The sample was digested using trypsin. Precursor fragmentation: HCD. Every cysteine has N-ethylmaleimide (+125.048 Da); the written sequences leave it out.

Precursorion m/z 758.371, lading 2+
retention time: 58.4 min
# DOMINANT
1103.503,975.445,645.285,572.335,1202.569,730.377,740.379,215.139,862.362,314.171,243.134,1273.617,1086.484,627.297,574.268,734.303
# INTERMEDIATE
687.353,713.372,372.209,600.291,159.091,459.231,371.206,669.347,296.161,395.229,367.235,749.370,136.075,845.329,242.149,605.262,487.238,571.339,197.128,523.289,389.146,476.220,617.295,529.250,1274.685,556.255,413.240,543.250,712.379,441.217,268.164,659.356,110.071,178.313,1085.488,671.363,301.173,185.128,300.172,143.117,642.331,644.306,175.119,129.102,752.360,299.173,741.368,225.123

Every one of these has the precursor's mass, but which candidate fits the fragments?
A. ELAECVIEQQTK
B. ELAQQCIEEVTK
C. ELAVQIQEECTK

The answer is C.

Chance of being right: 0.99
Annotated peaks: {"y8": 1103.503, "y7": 975.445, "y9": 1202.569, "a2": 215.139, "y6": 862.362, "b3": 314.171, "b2": 243.134, "y10": 1273.617, "y8-NH3": 1086.484, "y5": 734.303, "b3-H2O": 296.161, "b4-H2O": 395.229, "prec-H2O++": 749.370, "y6-NH3": 845.329, "int(QI)": 242.149, "y4": 605.262, "b5-H2O": 523.289, "y3": 476.220, "b4": 413.240, "y8-H2O++": 543.250, "y8-H2O": 1085.488, "int(LA)": 185.128, "y1-H2O": 129.102, "int(AVQ)": 299.173, "b2-H2O": 225.123}